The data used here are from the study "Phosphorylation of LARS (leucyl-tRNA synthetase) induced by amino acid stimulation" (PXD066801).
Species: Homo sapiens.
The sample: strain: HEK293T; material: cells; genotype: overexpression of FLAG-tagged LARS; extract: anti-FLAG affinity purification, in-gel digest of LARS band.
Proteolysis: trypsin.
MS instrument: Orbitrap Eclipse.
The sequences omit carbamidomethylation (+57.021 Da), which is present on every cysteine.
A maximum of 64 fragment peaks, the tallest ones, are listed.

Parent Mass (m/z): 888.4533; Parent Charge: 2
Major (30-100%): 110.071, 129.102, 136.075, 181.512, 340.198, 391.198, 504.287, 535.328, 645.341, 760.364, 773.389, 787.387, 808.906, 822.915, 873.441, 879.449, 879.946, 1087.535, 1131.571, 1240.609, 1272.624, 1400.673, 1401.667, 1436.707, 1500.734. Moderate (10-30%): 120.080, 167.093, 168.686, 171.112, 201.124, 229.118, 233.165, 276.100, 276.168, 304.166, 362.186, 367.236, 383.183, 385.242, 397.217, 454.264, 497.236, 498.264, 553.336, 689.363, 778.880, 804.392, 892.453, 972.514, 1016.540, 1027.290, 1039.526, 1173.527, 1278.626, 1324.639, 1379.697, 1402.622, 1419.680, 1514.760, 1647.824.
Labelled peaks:
mz,ion
110.071,Imm-H
120.080,Imm-F
171.112,int(LG)
201.124,int(DL-CO)
229.118,int(DL)
276.168,b2
340.198,y3
391.198,b3
397.217,y4
498.264,y5
504.287,b4
645.341,y6
689.363,b6
760.364,y7
778.880,b14-NH3(2+)
787.387,b14(2+)
804.392,b7
822.915,b15(2+)
873.441,y8
879.449,precursor-H2O(2+)
879.946,precursor-NH3(2+)
972.514,y9
1016.540,b9
1087.535,y10
1131.571,b10
1272.624,y12
1278.626,b11
1379.697,b12
1419.680,b13-NH3
1436.707,b13
1500.734,y14
1647.824,y15
First choice: KFDLGQDVIDFTGHAL
Conf.: 99%
Chemical formula: C81H122N20O25 | Calculated monoisotopic mass: 1774.8890 Da | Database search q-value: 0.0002 | Precursor neutral mass: 1774.892 Da | Cleavage: one end was not made by the enzyme | Order not fixed by the main ion series: G5-Q6